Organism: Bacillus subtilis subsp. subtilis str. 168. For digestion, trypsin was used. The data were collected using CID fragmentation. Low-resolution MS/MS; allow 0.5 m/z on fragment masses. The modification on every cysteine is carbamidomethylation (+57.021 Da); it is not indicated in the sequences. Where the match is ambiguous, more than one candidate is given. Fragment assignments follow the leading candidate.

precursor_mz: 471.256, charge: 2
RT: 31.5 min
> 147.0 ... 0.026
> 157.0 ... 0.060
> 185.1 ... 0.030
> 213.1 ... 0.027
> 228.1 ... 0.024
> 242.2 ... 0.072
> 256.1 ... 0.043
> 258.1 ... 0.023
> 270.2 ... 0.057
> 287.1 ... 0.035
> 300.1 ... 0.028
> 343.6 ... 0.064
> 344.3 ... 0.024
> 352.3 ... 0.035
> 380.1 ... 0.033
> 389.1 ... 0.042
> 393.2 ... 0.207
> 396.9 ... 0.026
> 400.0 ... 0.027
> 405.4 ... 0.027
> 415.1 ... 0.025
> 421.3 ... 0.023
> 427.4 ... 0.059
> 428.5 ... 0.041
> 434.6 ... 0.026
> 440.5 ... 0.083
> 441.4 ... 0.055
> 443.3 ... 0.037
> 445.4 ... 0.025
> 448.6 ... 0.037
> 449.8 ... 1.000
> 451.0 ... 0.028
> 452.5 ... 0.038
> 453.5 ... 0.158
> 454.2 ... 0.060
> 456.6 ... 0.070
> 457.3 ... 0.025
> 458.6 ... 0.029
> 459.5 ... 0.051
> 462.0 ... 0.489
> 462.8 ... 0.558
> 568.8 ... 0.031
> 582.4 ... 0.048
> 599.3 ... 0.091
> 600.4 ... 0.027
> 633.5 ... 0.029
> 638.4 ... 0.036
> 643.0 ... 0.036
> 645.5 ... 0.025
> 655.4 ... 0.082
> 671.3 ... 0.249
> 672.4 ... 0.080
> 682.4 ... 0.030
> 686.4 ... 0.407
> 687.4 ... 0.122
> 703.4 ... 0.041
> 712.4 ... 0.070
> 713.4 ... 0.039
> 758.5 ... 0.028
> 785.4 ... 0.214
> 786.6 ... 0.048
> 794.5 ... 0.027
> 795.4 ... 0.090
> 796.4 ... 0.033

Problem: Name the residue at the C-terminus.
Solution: Residue: lysine (K).

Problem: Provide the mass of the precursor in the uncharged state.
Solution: Applying (m/z − 1.00728) × 2 yields 940.497 Da.

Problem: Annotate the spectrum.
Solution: y1+ at 147.0, y5+ at 599.3, y6+ at 686.4, y7+ at 785.4, y7++ at 393.2, b1+ at 157.0, b2+ at 256.1, b7+ at 795.4, y2-H2O+ at 258.1, p-H2O++ at 462.0, y5+ 13C at 600.4, y6+ 13C at 687.4, y7+ 13C at 786.6, b7+ 13C at 796.4

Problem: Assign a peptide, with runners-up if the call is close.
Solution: {"(+43.01)-IVSHSVEK": "85%"}

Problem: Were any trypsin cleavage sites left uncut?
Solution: No.